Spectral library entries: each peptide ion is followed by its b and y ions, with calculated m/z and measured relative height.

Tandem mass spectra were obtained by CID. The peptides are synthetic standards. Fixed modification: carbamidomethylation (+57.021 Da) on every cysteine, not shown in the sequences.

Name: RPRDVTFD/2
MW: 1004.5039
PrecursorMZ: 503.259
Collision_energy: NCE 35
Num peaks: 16
254.161 383 b2
263.148 999 b4++
281.113 441 y2
312.682 81 b5++
363.206 139 b6++
376.682 23 y6++
382.161 58 y3
410.262 70 b3
425.209 23 y7++
436.741 871 b7++
481.229 523 y4
525.289 395 b4
596.256 12 y5
624.358 23 b5
752.357 325 y6
849.410 186 y7

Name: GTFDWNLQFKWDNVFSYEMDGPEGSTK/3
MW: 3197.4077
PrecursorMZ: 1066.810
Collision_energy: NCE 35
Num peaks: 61
335.193 10 y3
392.214 60 y4
395.682 20 y8++
421.172 50 b4
461.203 30 y9++
521.257 30 y5
525.724 20 y10++
607.251 120 b5
618.309 140 y6
619.304 70 b10++
675.331 689 y7
712.343 40 b11++
721.294 60 b6
724.306 90 y13++
769.857 80 b12++
773.840 100 y14++
790.358 699 y8
826.878 80 b13++
830.862 140 y15++
834.378 120 b7
876.412 470 b14++
888.375 70 y16++
921.398 819 y9
949.947 180 b15++
962.437 130 b8
981.415 190 y17++
993.463 340 b16++
1045.462 509 y18++
1050.441 869 y10
1074.994 110 b17++
1109.505 130 b9
1118.996 260 y19++
1139.516 370 b18++
1183.026 120 y20++
1205.036 150 b19++
1213.504 500 y11
1237.600 120 b10
1239.568 110 y21++
1262.549 779 b20++
1291.060 270 b21++
1296.589 180 y22++
1300.536 719 y12
1339.586 20 b22++
1389.629 220 y23++
1404.108 140 b23++
1423.679 120 b11
1432.619 140 b24++
1447.605 999 y13
1476.135 140 b25++
1520.677 80 y25++
1526.658 130 b26++
1538.706 90 b12
1546.673 80 y14
1571.200 40 y26++
1652.749 50 b13
1660.716 90 y15
1751.818 170 b14
1775.743 30 y16
1898.886 40 b15
1961.822 10 y17
1985.918 40 b16

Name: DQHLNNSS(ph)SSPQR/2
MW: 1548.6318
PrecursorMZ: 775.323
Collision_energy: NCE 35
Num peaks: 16
381.152 50 b3
400.230 90 y3
487.262 50 y4
494.236 50 b4
574.294 40 y5
608.279 20 b5
653.780 150 y11++
717.810 999 y12++
722.322 40 b6
741.293 20 y6
809.354 10 b7
828.325 20 y7
942.368 20 y8
1056.411 60 y9
1150.416 20 b10
1169.495 30 y10

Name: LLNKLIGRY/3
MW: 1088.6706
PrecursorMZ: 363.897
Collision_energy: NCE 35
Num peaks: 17
182.081 60 y1
227.175 170 b2
235.160 40 b4++
254.648 50 y4++
291.702 30 b5++
311.190 20 y5++
338.182 20 y2
341.218 40 b3
348.244 90 b6++
375.237 20 y6++
395.204 300 y3
432.259 999 y7++
469.313 60 b4
488.801 450 y8++
508.288 150 y4
582.397 70 b5
621.372 50 y5

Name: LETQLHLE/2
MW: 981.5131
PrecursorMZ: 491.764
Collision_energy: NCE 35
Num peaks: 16
243.134 404 b2
261.145 71 y2
344.182 48 b3
361.695 71 b6++
370.701 48 y6++
398.203 119 y3
418.237 24 b7++
435.222 48 y7++
472.240 48 b4
511.287 119 y4
585.324 48 b5
639.346 71 y5
722.383 71 b6
740.394 999 y6
835.467 48 b7
869.436 48 y7

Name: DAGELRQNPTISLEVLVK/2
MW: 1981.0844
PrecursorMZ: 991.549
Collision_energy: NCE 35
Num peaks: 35
359.265 40 y3
458.334 70 y4
541.765 20 b10++
587.376 30 y5
598.307 40 b11++
641.823 90 b12++
642.321 60 b6
698.365 40 b13++
700.460 30 y6
748.943 40 y13++
762.886 270 b14++
770.379 50 b7
787.492 150 y7
805.485 160 y14++
812.420 170 b15++
868.963 80 b16++
870.007 20 y15++
884.422 230 b8
898.517 20 y16++
900.576 30 y8
918.497 20 b17++
934.036 999 y17++
981.475 20 b9
1082.522 70 b10
1098.677 90 y10
1195.607 430 b11
1212.720 30 y11
1282.639 70 b12
1340.778 20 y12
1395.723 60 b13
1496.880 10 y13
1524.765 170 b14
1623.834 130 b15
1736.918 120 b16
1835.986 70 b17

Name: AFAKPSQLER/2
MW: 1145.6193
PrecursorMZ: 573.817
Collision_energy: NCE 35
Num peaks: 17
175.119 10 y1
219.113 60 b2
290.150 30 b3
365.198 20 y6++
418.245 20 b4
429.246 110 y7++
464.764 90 y8++
515.298 30 b5
538.298 40 y9++
545.304 10 y4
632.336 20 y5
729.389 999 y6
730.388 280 b7
843.472 10 b8
857.484 50 y7
928.521 60 y8
972.515 40 b9

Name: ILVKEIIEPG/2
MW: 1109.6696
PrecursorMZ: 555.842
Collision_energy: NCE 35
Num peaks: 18
173.092 310 y2
227.175 60 b2
302.135 110 y3
326.244 20 b3
348.736 40 b6++
415.219 50 y4
454.339 20 b4
469.800 50 b8++
499.300 40 y9++
518.326 210 b9++
528.303 60 y5
583.381 10 b5
657.345 10 y6
696.465 100 b6
785.440 30 y7
809.549 350 b7
884.509 110 y8
938.592 999 b8

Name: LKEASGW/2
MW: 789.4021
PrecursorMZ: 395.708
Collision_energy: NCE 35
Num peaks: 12
205.097 809 y1
242.186 759 b2
262.119 669 y2
339.166 40 y6++
349.151 699 y3
371.229 120 b3
420.188 90 y4
442.266 599 b4
529.298 410 b5
549.230 999 y5
586.320 679 b6
677.325 639 y6

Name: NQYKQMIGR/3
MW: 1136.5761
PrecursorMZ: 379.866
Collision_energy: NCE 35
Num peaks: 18
173.116 48 y3++
232.140 258 y2
238.636 32 y4++
243.109 258 b2
302.665 32 y5++
331.666 32 b5++
345.224 306 y3
366.713 113 y6++
397.187 81 b6++
406.172 48 b3
448.245 999 y7++
453.729 64 b7++
476.265 161 y4
512.274 64 y8++
534.267 48 b4
604.324 32 y5
662.326 64 b5
793.366 32 b6